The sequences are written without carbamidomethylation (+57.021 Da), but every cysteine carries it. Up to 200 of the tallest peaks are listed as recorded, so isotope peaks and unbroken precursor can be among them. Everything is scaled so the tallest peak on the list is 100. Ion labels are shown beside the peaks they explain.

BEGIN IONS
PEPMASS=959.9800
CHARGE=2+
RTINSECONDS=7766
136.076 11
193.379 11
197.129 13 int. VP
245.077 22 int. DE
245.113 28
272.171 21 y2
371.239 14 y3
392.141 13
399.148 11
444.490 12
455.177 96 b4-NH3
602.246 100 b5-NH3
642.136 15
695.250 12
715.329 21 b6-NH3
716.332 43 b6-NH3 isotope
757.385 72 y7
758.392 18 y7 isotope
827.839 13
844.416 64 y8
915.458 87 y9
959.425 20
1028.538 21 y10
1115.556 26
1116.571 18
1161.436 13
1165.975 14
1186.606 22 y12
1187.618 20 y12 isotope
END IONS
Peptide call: QVDEFLASIASPSSDVPR at M+1 - 0.80; alternatively Q(deam)VDEFLASIASPSSDVPR - 0.05
Protein match: Inositol hexakisphosphate and diphosphoinositol-pentakisphosphate kinase 2 (PPIP5K2, O43314) | Precursor neutral mass: 1917.945 Da (M+1 peak)

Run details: The sample material stems from Homo sapiens. Sample conditions: material: erythroid cells differentiated from umbilical cord blood; fraction: SCX fraction 2; method: label-free, Q Exactive. For digestion, trypsin was used. The technique used to fragment the peptides was HCD.